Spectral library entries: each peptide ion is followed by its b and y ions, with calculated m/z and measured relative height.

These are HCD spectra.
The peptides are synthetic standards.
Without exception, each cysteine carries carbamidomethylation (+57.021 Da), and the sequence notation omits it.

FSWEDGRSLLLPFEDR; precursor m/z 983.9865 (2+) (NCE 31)
mz 175.119 abund 385 [y_1]
mz 290.146 abund 231 [y_2]
mz 651.862 abund 1000 [y_11++]
mz 663.310 abund 308 [y_5]
mz 709.375 abund 154 [y_12++]
mz 1089.594 abund 154 [y_9]
mz 1304.663 abund 231 [b_11]

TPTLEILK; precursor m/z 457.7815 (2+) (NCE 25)
mz 147.113 abund 80 [y_1]
mz 199.108 abund 170 [b_2]
mz 260.197 abund 30 [y_2]
mz 300.155 abund 20 [b_3]
mz 358.731 abund 40 [y_6++]
mz 373.281 abund 30 [y_3]
mz 407.258 abund 1000 [y_7++]
mz 502.324 abund 80 [y_4]
mz 542.282 abund 30 [b_5]
mz 615.408 abund 100 [y_5]
mz 655.366 abund 30 [b_6]
mz 716.455 abund 340 [y_6]
mz 768.450 abund 10 [b_7]
mz 813.508 abund 90 [y_7]

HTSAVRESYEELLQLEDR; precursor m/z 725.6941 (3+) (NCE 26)
mz 175.119 abund 173 [y_1]
mz 239.114 abund 385 [b_2]
mz 290.146 abund 115 [y_2]
mz 419.188 abund 77 [y_3]
mz 516.249 abund 38 [b_9++]
mz 532.273 abund 135 [y_4]
mz 572.796 abund 19 [y_9++]
mz 580.770 abund 96 [b_10++]
mz 645.291 abund 231 [b_11++]
mz 660.331 abund 231 [y_5]
mz 701.833 abund 327 [b_12++]
mz 758.376 abund 58 [b_13++]
mz 773.415 abund 192 [y_6]
mz 822.405 abund 135 [b_14++]
mz 840.415 abund 38 [y_13++]
mz 878.947 abund 77 [b_15++]
mz 886.499 abund 77 [y_7]
mz 925.468 abund 58 [y_15++]
mz 968.984 abund 1000 [y_16++]
mz 1000.982 abund 38 [b_17++]
mz 1015.542 abund 58 [y_8]
mz 1019.508 abund 808 [y_17++]
mz 1144.584 abund 38 [y_9]
mz 1289.576 abund 38 [b_11]
mz 1402.660 abund 38 [b_12]

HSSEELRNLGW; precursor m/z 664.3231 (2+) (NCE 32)
mz 205.097 abund 60 [y_1]
mz 225.098 abund 520 [b_2]
mz 262.119 abund 60 [y_2]
mz 312.130 abund 20 [b_3]
mz 420.204 abund 10 [b_7++]
mz 441.173 abund 30 [b_4]
mz 477.225 abund 70 [b_8++]
mz 533.767 abund 60 [b_9++]
mz 562.278 abund 120 [b_10++]
mz 570.215 abund 40 [b_5]
mz 645.347 abund 60 [y_5]
mz 683.299 abund 20 [b_6]
mz 758.431 abund 200 [y_6]
mz 839.401 abund 20 [b_7]
mz 887.473 abund 120 [y_7]
mz 953.444 abund 20 [b_8]
mz 1016.516 abund 120 [y_8]
mz 1066.528 abund 10 [b_9]
mz 1103.548 abund 720 [y_9]
mz 1123.549 abund 30 [b_10]
mz 1190.580 abund 1000 [y_10]

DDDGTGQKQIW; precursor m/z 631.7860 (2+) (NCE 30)
mz 205.097 abund 1000 [y_1]
mz 231.061 abund 320 [b_2]
mz 318.181 abund 240 [y_2]
mz 346.088 abund 120 [b_3]
mz 473.199 abund 100 [b_9++]
mz 689.237 abund 160 [b_7]
mz 759.415 abund 220 [y_6]
mz 817.332 abund 150 [b_8]
mz 917.484 abund 90 [y_8]
mz 945.391 abund 750 [b_9]
mz 1058.475 abund 630 [b_10]

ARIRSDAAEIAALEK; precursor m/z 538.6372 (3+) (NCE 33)
mz 147.113 abund 210 [y_1]
mz 276.155 abund 100 [y_2]
mz 350.198 abund 300 [b_6++]
mz 385.717 abund 10 [b_7++]
mz 389.239 abund 40 [y_3]
mz 421.236 abund 10 [b_8++]
mz 460.277 abund 30 [y_4]
mz 485.757 abund 220 [b_9++]
mz 531.314 abund 40 [y_5]
mz 542.299 abund 220 [b_10++]
mz 577.817 abund 600 [b_11++]
mz 613.336 abund 1000 [b_12++]
mz 644.398 abund 30 [y_6]
mz 669.878 abund 310 [b_13++]
mz 693.883 abund 10 [y_13++]
mz 699.390 abund 10 [b_6]
mz 734.399 abund 240 [b_14++]
mz 773.440 abund 20 [y_7]
mz 915.515 abund 30 [y_9]
mz 1225.665 abund 10 [b_12]

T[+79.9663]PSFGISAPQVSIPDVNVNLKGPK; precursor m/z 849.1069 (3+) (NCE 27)
mz 147.113 abund 20 [y_1]
mz 244.166 abund 20 [y_2]
mz 279.074 abund 50 [b_2]
mz 301.187 abund 40 [y_3]
mz 484.798 abund 30 [y_9++]
mz 590.838 abund 640 [y_11++]
mz 647.380 abund 60 [y_12++]
mz 690.896 abund 40 [y_13++]
mz 841.349 abund 30 [b_8]
mz 852.986 abund 230 [y_16++]
mz 869.520 abund 40 [y_8]
mz 888.504 abund 70 [y_17++]
mz 932.020 abund 140 [y_18++]
mz 988.562 abund 40 [y_19++]
mz 1017.073 abund 170 [y_20++]
mz 1083.616 abund 30 [y_10]
mz 1090.607 abund 90 [y_21++]
mz 1134.123 abund 30 [y_22++]
mz 1180.668 abund 1000 [y_11]
mz 1182.650 abund 50 [y_23++]
mz 1293.753 abund 40 [y_12]
mz 1380.785 abund 70 [y_13]

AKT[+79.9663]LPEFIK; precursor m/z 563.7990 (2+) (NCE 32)
mz 147.113 abund 380 [y_1]
mz 200.139 abund 860 [b_2]
mz 260.197 abund 140 [y_2]
mz 381.153 abund 70 [b_3]
mz 407.265 abund 210 [y_3]
mz 528.280 abund 140 [y_8++]
mz 536.308 abund 40 [y_4]
mz 633.361 abund 1000 [y_5]
mz 720.333 abund 40 [b_6]
mz 746.445 abund 560 [y_6]
mz 867.401 abund 30 [b_7]
mz 927.459 abund 60 [y_7]

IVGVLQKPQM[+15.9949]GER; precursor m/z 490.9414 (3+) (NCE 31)
mz 175.119 abund 90 [y_1]
mz 213.160 abund 290 [b_2]
mz 270.181 abund 260 [b_3]
mz 361.183 abund 30 [y_3]
mz 367.169 abund 40 [y_6++]
mz 369.250 abund 20 [b_4]
mz 431.216 abund 140 [y_7++]
mz 495.245 abund 60 [y_8++]
mz 551.787 abund 320 [y_9++]
mz 584.331 abund 10 [b_11++]
mz 601.322 abund 80 [y_10++]
mz 629.832 abund 1000 [y_11++]
mz 636.277 abund 30 [y_5]
mz 679.366 abund 220 [y_12++]
mz 733.330 abund 760 [y_6]
mz 861.425 abund 190 [y_7]
mz 989.483 abund 90 [y_8]
mz 1102.567 abund 30 [y_9]

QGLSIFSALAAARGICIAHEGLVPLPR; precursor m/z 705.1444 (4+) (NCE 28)
mz 186.087 abund 94 [b_2]
mz 272.172 abund 16 [y_2]
mz 299.171 abund 156 [b_3]
mz 386.203 abund 31 [b_4]
mz 482.309 abund 156 [y_4]
mz 509.296 abund 94 [y_9++]
mz 544.814 abund 16 [y_10++]
mz 581.377 abund 62 [y_5]
mz 634.356 abund 31 [y_18+++]
mz 672.051 abund 47 [y_19+++]
mz 672.375 abund 62 [b_14++]
mz 694.461 abund 16 [y_6]
mz 695.730 abund 94 [y_20+++]
mz 724.741 abund 328 [y_21+++]
mz 751.482 abund 172 [y_7]
mz 773.763 abund 1000 [y_22+++]
mz 811.458 abund 172 [y_23+++]
mz 840.469 abund 266 [y_24+++]
mz 878.163 abund 62 [y_25+++]
mz 880.525 abund 109 [y_8]
mz 897.171 abund 47 [y_26+++]
mz 915.512 abund 31 [y_17++]
mz 951.031 abund 31 [y_18++]
mz 1007.573 abund 31 [y_19++]
mz 1017.584 abund 31 [y_9]
mz 1043.091 abund 16 [y_20++]
mz 1086.607 abund 31 [y_21++]
mz 1160.141 abund 16 [y_22++]

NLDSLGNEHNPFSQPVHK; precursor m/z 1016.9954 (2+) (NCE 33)
mz 228.134 abund 380 [b_2]
mz 284.172 abund 1000 [y_2]
mz 343.161 abund 60 [b_3]
mz 430.193 abund 120 [b_4]
mz 480.293 abund 940 [y_4]
mz 595.807 abund 80 [y_10++]
mz 600.299 abund 70 [b_6]
mz 695.383 abund 110 [y_6]
mz 745.860 abund 110 [y_13++]
mz 845.918 abund 210 [y_15++]
mz 939.505 abund 830 [y_8]
mz 943.943 abund 90 [b_17++]
mz 980.443 abund 230 [b_9]
mz 1053.548 abund 250 [y_9]
mz 1094.486 abund 390 [b_10]
mz 1190.607 abund 100 [y_10]
mz 1490.714 abund 200 [y_13]

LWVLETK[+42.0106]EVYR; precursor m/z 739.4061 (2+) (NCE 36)
mz 175.119 abund 140 [y_1]
mz 300.171 abund 960 [b_2]
mz 338.182 abund 90 [y_2]
mz 399.239 abund 170 [b_3]
mz 437.251 abund 110 [y_3]
mz 566.293 abund 100 [y_4]
mz 736.399 abund 130 [y_5]
mz 742.413 abund 30 [b_6]
mz 837.446 abund 440 [y_6]
mz 966.489 abund 600 [y_7]
mz 1079.573 abund 1000 [y_8]
mz 1178.642 abund 940 [y_9]
mz 1364.721 abund 30 [y_10]